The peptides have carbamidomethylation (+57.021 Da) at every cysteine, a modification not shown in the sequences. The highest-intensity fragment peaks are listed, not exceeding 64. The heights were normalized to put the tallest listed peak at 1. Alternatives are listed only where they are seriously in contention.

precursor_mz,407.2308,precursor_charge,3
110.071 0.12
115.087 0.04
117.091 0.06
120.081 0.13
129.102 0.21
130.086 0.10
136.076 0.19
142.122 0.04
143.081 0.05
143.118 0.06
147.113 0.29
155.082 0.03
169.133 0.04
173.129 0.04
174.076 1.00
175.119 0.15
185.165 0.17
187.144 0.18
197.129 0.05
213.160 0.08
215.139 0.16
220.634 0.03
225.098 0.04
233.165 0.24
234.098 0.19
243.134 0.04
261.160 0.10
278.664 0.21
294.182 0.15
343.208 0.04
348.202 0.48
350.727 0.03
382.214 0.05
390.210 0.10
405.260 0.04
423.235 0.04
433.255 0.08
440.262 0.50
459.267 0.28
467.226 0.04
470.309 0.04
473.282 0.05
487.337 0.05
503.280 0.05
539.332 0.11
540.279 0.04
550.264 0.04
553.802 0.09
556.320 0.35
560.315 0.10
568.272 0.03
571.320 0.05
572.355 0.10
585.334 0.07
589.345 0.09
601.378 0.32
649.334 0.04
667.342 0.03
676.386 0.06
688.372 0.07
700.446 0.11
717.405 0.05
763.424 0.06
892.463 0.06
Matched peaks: H immonium (110.071), y1 (175.119), a2 (187.144), b2-H2O (197.129), b2 (215.139), y4²⁺ (220.634), int VPP (294.182), y3 (343.208), y7²⁺ (382.214), y4-NH3 (423.235), y4 (440.262), int LESH (467.226), y9²⁺ (503.280), y5 (539.332), y10²⁺ (553.802), y6 (676.386), y7 (763.424), y8 (892.463)
Top hit: ITLESHVPPAR (0.99)
PTMs: none
Share of listed intensity explained: 25%
Cleavages seen: 9 of 10
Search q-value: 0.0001
Protein: Homoserine kinase (thrB, A0A857DKY1)
Protein's organism: Dehalobacter restrictus
Order taken from the database: P9-A10
Looks chimeric with: RYIVGAGINTR (3+, m/z 407.24): y3 (390.210), b3 (433.255), y5 (560.315), b5 (589.345), y7 (688.372), b7 (717.405)

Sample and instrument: Sampled organism(s): Dehalobacter restrictus. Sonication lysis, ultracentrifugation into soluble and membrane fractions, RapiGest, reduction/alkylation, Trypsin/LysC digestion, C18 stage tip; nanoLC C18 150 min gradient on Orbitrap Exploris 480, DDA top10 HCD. Enzyme used for proteolysis: trypsin. Mass spectrometer Orbitrap Exploris 480, fragmentation HCD.